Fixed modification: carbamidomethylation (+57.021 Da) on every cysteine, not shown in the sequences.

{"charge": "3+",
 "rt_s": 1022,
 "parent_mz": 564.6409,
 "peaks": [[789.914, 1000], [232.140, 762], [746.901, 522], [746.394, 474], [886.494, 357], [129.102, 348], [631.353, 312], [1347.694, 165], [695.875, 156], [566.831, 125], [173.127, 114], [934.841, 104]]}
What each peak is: y2 at 232.140; y10++ at 566.831; y11++ at 631.353; y12++ at 695.875; y13++ at 746.394; y14++ at 789.914; a2 at 173.127; y13++ 13C at 746.901
Shortlist:
- ISTEEAIRKGFIDGR (90%)
Chemical formula: C73H122N22O24; Intensity explained: 78%; Bond coverage: 6 of 14; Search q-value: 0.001; Precursor neutral mass: 1690.901 Da; Order not shown by the fragments: A6-D13, G14-R15

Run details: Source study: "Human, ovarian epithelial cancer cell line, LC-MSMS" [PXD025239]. This one is from Homo sapiens. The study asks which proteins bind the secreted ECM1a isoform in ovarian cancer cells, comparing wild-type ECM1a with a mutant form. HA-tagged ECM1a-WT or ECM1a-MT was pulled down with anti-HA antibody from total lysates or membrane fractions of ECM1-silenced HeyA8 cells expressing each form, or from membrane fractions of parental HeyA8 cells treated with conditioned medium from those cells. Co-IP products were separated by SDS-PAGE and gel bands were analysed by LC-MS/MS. Anti-HA co-immunoprecipitation with protein G agarose from RIPA lysates or membrane fractions, SDS-PAGE with Coomassie staining, band excision, in-gel trypsin digestion, nanoLC-MS/MS on Q Exactive with HCD; Mascot identification. Recorded for this sample: strain: HeyA8; material: cells; genotype: ECM1 shRNA + HA-ECM1a wild type overexpression; extract: anti-HA co-IP, total cell lysate. Cleaved with trypsin. The peptide ions were fragmented by HCD; the mass spectrometer was Q Exactive.